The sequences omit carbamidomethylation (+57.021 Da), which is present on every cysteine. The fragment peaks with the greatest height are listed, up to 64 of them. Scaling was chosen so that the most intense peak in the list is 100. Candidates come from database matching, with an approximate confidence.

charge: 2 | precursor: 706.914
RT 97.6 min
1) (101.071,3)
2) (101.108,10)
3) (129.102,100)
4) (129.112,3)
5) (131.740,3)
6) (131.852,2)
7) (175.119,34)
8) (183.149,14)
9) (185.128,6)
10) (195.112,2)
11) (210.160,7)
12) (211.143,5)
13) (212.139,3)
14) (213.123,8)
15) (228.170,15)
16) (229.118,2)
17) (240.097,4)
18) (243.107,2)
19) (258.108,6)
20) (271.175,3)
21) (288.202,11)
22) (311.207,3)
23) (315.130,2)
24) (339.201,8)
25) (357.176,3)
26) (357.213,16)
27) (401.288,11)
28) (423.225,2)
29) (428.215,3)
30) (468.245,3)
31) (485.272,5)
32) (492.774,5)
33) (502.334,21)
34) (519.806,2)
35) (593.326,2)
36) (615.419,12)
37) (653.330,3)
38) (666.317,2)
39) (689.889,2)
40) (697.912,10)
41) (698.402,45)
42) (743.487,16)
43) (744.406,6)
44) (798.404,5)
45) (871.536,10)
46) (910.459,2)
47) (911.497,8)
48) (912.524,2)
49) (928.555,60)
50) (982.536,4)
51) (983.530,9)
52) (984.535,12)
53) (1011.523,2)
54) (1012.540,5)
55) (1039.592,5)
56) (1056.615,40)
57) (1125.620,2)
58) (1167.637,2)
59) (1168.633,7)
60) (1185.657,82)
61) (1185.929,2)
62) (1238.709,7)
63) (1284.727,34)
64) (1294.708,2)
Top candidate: KVEQGQQITLLR [0.99]
PTMs: none
Formula: C61H109N19O19
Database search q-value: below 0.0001
Order not shown by the fragments: none
Assigned peaks:
1) (101.071,3) immonium Q
2) (101.108,10) a1
3) (129.102,100) ?
4) (129.112,3) immonium R
5) (131.740,3) ?
6) (131.852,2) ?
7) (175.119,34) y1
8) (183.149,14) ?
9) (185.128,6) ?
10) (195.112,2) ?
11) (210.160,7) b2-H2O
12) (211.143,5) b2-NH3
13) (212.139,3) ?
14) (213.123,8) ?
15) (228.170,15) b2
16) (229.118,2) internal-VE
17) (240.097,4) internal-EQ-H2O
18) (243.107,2) ?
19) (258.108,6) internal-EQ
20) (271.175,3) y2-NH3
21) (288.202,11) y2
22) (311.207,3) ?
23) (315.130,2) internal-EQG
24) (339.201,8) b3-H2O
25) (357.176,3) internal-VEQ
26) (357.213,16) b3
27) (401.288,11) y3
28) (423.225,2) ?
29) (428.215,3) ?
30) (468.245,3) b4-NH3
31) (485.272,5) b4
32) (492.774,5) ?
33) (502.334,21) y4
34) (519.806,2) y9-H2O²⁺
35) (593.326,2) y10²⁺
36) (615.419,12) y5
37) (653.330,3) b6-NH3
38) (666.317,2) ?
39) (689.889,2) ?
40) (697.912,10) precursor-H2O²⁺
41) (698.402,45) precursor-NH3²⁺
42) (743.487,16) ?
43) (744.406,6) ?
44) (798.404,5) b7
45) (871.536,10) y7
46) (910.459,2) ?
47) (911.497,8) b8
48) (912.524,2) ?
49) (928.555,60) y8
50) (982.536,4) ?
51) (983.530,9) ?
52) (984.535,12) ?
53) (1011.523,2) ?
54) (1012.540,5) b9
55) (1039.592,5) y9-NH3
56) (1056.615,40) y9
57) (1125.620,2) b10
58) (1167.637,2) y10-H2O
59) (1168.633,7) y10-NH3
60) (1185.657,82) y10
61) (1185.929,2) ?
62) (1238.709,7) b11
63) (1284.727,34) y11
64) (1294.708,2) ?

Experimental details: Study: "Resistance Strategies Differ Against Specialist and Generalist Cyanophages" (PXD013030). Conditions of this sample: organism: Synechococcus; treatment: cyanophage infection. Cleaved with trypsin. Acquisition: HCD on Q Exactive.